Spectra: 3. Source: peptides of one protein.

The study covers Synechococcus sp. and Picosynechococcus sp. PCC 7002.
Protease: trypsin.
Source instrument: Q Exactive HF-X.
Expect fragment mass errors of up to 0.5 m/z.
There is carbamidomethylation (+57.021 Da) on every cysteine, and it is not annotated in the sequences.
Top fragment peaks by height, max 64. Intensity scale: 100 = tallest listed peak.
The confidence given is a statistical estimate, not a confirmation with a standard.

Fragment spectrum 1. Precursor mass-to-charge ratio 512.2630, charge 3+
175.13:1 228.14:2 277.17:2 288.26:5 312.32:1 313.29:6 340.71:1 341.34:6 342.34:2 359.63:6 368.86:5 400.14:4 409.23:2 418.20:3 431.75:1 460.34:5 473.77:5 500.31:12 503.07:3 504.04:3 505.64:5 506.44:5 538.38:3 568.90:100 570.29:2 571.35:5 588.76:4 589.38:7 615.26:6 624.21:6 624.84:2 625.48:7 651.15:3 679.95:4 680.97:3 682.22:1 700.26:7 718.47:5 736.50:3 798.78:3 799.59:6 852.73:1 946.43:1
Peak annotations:
175.13 → y1 +R
288.26 → y2 +I
460.34 → y4 +TA
589.38 → y5 +E
736.50 → y6 +F
368.86 → y6^2
418.20 → y7^2 +V
700.26 → b7
799.59 → b8 +V
538.38 → b10^2 +FE
341.34 → y3-H2O
718.47 → y6-H2O
679.95 → y12-H2O^2
What it could be:
- TGSDPIEVFETAIR, almost certain

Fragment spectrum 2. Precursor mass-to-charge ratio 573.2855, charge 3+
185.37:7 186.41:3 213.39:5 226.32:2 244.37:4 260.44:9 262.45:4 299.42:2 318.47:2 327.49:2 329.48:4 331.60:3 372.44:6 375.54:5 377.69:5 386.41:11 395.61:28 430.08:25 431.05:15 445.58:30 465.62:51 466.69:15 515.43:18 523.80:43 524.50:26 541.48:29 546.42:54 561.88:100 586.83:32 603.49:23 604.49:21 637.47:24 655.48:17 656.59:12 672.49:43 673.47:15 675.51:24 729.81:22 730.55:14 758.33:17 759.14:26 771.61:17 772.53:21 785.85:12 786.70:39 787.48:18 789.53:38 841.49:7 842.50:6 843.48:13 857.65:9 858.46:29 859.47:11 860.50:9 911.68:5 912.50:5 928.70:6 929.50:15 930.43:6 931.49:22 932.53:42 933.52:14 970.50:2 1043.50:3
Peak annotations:
260.44 → y2 +IK
445.58 → y5 +GGA
546.42 → y6 +T
675.51 → y7 +E
789.53 → y8 +N
395.61 → y8^2
931.49 → y10 +AA
523.80 → y11^2 +D
185.37 → b2 +LA
299.42 → b3 +N
541.48 → b5 +EL
672.49 → b6 +M
858.46 → b8 +DA
430.08 → b8^2
929.50 → b9 +A
465.62 → b9^2
1043.50 → b10 +N
586.83 → b11^2 +E
729.81 → b15^2
786.70 → b16^2 +I
772.53 → y8-NH3
386.41 → y8-H2O^2
843.48 → y9-NH3
655.48 → b6-NH3
841.49 → b8-NH3
673.47 → b6+i
859.47 → b8+i
930.43 → b9+i
What it could be:
- LANELMDAANETGGAIK, almost certain

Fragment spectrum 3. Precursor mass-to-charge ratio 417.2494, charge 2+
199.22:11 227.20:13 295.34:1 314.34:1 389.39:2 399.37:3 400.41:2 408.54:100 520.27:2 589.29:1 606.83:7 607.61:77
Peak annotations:
389.39 → y3 +TIR
607.61 → y5 +SM
227.20 → b2 +LL
199.22 → a2
408.54 → prec-H2O^2
What it could be:
- LLSMTIR, almost certain

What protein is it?
Small ribosomal subunit protein uS7 (rpsG, B1XI65, Picosynechococcus sp.).

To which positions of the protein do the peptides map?
LLSMTIR (22-28), TGSDPIEVFETAIR (54-67), LANELMDAANETGGAIK (120-136).

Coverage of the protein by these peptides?
38/156 residues (24%).